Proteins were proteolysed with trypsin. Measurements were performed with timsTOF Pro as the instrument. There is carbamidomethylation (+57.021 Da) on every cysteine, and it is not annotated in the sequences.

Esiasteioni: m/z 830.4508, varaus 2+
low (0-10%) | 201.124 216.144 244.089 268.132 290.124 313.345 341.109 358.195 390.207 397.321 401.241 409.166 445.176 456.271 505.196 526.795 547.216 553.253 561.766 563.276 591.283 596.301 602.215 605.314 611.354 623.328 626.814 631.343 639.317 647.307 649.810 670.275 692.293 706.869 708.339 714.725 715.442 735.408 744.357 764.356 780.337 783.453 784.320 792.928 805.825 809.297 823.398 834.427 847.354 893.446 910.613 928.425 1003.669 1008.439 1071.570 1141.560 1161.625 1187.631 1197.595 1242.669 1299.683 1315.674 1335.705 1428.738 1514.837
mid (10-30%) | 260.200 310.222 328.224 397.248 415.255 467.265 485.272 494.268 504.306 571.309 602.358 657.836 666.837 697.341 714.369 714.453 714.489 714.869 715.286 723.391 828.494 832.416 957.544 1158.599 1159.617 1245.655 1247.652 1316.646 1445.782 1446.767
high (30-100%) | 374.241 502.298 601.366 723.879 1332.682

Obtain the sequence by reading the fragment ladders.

At charge 2+, a precursor m/z of 830.4508 gives a neutral mass of 1658.887 Da.

In the y series, reading runs from the C-terminus and begins at water plus a proton (19.018):
y2 260.200: +241.182 = possibly K + L/I
y3 374.241: +114.041 = N
y4 502.298: +128.057 = Q
y5 601.366: +99.068 = V
y6 714.453: +113.087 = L/I
y7 828.494: +114.041 = N
y8 957.544: +129.050 = E
y9 1071.570: +114.026 = N
y(n) 1332.682: +261.112 = possibly F + N
y(n) 1445.782: +113.100 = L/I
Spacing between the final y ion and MH+: 214.11 = possibly D + V, or L/I + T

b fragments, read from the N-terminus, starting with one proton (1.007):
b(n) 328.224: +327.217 = a gap, left open
b(n) 415.255: +87.031 = S
b(n) 832.416: +417.161 = a gap, left open
b(n) 1158.599: +326.183 = a gap, left open

Across the two ladders, b 415.255 to the complement of y 1071.570: 174.08 = a gap consistent with S + S

That gives [214.11 Da]LS[174.08 Da]NENLVQN[241.182 Da]; these steps do not settle the rest. Read L as L or I.

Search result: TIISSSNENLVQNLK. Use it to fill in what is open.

- TI: calculated 214.132, observed 214.11
- SS: calculated 174.064, observed 174.08
- LK: calculated 241.179, observed 241.182
Its calculated mass is 1658.884 Da, and the precursor gives 1658.887.

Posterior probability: 99%
Assignments:
  260.20 y2+ +LK
  374.24 y3+ +N
  502.30 y4+ +Q
  601.37 y5+ +V
  714.45 y6+ +L
  828.49 y7+ +N
  957.54 y8+ +E
  1071.57 y9+ +N
  1245.66 y11+ +SS
  623.33 y11++
  1332.68 y12+ +S
  666.84 y12++
  1445.78 y13+ +I
  723.39 y13++
  328.22 b3+ +TII
  415.26 b4+ +S
  832.42 b8+
  1158.60 b11+ +NLV
  485.27 y4-NH3+
  1315.67 y12-NH3+
  657.84 y12-H2O++
  1428.74 y13-NH3+
  714.37 y13-H2O++
  714.87 y13-NH3++
  397.25 b4-H2O+
  571.31 b6-H2O+
  928.43 b9-H2O+
  1141.56 b11-NH3+
  201.12 int(IS)
  401.24 int(IISS)